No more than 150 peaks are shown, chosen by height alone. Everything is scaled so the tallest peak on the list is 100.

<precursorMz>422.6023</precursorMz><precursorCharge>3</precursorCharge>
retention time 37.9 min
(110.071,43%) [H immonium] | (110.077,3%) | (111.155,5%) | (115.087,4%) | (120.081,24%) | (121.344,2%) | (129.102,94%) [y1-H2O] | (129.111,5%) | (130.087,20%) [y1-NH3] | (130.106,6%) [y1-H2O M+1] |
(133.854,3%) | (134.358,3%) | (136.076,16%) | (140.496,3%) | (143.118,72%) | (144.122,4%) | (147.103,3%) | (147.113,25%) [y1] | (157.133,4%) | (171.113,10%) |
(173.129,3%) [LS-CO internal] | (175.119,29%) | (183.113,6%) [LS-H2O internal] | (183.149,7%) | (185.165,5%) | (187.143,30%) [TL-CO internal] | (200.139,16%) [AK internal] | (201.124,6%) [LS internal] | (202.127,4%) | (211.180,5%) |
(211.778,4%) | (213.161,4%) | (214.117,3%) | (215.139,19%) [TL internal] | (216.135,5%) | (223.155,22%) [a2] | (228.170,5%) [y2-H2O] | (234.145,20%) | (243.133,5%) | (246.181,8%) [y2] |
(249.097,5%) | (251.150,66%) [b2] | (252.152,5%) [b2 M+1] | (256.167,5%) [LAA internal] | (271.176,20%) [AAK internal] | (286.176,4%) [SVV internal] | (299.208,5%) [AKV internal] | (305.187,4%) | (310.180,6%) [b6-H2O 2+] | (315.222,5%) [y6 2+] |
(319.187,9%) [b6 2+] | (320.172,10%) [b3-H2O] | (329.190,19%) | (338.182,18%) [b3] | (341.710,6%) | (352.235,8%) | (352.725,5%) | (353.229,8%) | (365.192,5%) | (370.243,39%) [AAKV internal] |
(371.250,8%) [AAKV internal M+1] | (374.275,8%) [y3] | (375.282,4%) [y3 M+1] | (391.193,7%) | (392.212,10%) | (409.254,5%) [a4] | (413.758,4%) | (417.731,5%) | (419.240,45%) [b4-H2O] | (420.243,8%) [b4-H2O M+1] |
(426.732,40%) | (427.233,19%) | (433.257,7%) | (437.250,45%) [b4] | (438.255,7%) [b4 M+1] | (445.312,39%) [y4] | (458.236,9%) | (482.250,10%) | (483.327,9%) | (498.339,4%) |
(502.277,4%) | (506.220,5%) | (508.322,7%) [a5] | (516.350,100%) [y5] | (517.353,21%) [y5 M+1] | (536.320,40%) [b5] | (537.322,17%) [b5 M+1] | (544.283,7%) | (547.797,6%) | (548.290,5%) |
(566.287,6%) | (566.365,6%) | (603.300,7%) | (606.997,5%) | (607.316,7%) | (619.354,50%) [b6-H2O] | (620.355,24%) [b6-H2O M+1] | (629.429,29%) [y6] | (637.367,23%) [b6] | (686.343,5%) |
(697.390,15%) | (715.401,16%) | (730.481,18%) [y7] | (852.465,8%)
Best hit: HLSVVTLAAKVK
ID confidence: confident, 99%
Lower-ranked matches: n/a
PTMs: none; Chemical formula: C58H104N16O15; Theoretical neutral mass: 1264.7867 Da; Precursor error: -1.3 ppm; Explained intensity: 65%; Bond coverage: 10 of 11; Order not shown by the fragments: H1-L2

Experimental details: Source species: Homo sapiens. The sample was digested using trypsin. The method of fragmentation was HCD.